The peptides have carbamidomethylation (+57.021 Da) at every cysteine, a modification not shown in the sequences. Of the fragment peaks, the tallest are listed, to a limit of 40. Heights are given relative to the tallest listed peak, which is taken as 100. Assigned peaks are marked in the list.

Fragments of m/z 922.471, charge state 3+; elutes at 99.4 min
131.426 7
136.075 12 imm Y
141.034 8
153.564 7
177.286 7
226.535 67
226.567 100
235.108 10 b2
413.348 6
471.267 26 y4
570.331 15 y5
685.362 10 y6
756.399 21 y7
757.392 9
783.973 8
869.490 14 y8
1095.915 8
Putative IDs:
1) SFLEDGAATVSLVGSYADLLADVPAQR (prob. 60%)
Measured neutral mass: 2764.391 Da

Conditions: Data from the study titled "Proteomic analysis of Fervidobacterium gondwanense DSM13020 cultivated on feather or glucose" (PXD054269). The sample was taken from Fervidobacterium gondwanense DSM 13020. Sample conditions: strain: DSM 13020; genome: CP126501. Peptides were generated by digestion with trypsin. For these measurements the instrument was Orbitrap Exploris 480.